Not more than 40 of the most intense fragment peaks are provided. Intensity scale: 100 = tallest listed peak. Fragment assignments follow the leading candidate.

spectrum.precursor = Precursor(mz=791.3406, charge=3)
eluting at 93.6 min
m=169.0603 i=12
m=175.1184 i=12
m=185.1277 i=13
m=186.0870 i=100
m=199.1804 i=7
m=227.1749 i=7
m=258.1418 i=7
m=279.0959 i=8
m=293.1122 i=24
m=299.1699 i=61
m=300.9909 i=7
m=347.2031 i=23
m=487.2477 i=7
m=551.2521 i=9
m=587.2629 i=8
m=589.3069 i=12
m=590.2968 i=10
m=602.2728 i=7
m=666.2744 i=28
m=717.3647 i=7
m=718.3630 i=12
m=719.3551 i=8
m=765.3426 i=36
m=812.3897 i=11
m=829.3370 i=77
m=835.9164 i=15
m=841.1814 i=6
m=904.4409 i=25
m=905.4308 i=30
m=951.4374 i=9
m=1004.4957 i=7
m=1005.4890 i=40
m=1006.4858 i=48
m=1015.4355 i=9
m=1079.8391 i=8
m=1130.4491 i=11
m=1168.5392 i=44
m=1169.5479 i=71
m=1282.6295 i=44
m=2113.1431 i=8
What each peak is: 185.1277 (b2); 258.1418 (y2-NH3); 487.2477 (y4-CH4SO); 551.2521 (y4); 587.2629 (b6); 602.2728 (y5-CH4SO); 666.2744 (y5); 765.3426 (y6-CH4SO); 829.3370 (y6); 951.4374 (y8-CH4SO); 1015.4355 (y8)
Putative peptide: ALAEDSTVYEYDSVYDEM[Oxidation]QK
Probability: 0.90
PTMs: oxidation on M18
Precursor mass error: -2.1 ppm
Protein: Nuclear speckle splicing regulatory protein 1 (Nsrp1, Q5NCR9)
Residues: 64-83
Observed mass: 2371.000 Da
Residues whose order the peaks leave open: A1-L2, A3-S6, T7-D12, S13-V14, E17-K20

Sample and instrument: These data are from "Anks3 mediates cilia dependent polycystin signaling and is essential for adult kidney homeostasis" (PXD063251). The sample analysed here came from Mus musculus. Sample details: strain: Pkd1 flox/flox; Pax8rtTA; TetOCre; material: primary kidney cell culture; extract: anti-Anks3 immunoprecipitate, 75 kDa gel band. For digestion, trypsin was used. Run on Q Exactive Plus.